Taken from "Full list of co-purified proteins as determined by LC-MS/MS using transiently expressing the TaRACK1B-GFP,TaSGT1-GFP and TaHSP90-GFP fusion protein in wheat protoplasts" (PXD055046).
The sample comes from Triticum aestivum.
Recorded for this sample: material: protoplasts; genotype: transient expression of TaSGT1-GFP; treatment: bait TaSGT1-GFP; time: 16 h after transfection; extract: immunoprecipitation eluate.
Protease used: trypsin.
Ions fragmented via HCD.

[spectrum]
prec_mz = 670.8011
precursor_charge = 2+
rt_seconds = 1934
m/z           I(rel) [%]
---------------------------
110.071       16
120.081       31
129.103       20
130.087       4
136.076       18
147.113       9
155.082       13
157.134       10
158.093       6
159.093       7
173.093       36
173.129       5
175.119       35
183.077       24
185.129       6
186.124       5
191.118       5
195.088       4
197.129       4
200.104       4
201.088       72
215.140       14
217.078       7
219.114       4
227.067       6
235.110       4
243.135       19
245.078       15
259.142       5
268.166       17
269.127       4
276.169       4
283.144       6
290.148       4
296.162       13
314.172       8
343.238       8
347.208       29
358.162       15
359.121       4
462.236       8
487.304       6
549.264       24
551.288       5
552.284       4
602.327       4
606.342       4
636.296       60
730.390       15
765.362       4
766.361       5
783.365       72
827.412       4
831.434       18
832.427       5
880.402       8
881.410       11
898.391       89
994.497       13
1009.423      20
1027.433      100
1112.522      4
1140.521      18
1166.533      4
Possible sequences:
1. EAIEDFSSDATR | high, 99%
Modifications: none
Formula: C55H85N15O24
Calculated monoisotopic mass: 1339.5892 Da
Precursor mass error: -1.1 ppm
Explained intensity: 72%
Cleavages seen: 10 of 11
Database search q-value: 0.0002
Measured neutral mass: 1339.588 Da
Peaks accounted for: 120.081 [immonium F], 157.134 [int AI-CO], 158.093 [y1-NH3], 173.093 [a2], 175.119 [y1], 183.077 [b2-H2O], 185.129 [int AI], 201.088 [b2], 215.140 [int IE-CO], 227.067 [int ED-H2O], 235.110 [int FS], 243.135 [int IE], 245.078 [int ED], 259.142 [y2-NH3], 276.169 [y2], 296.162 [b3-H2O], 314.172 [b3], 347.208 [y3], 358.162 [int IED], 462.236 [y4], 549.264 [y5], 636.296 [y6], 783.365 [y7], 898.391 [y8], 1009.423 [y9-H2O], 1027.433 [y9], 1140.521 [y10]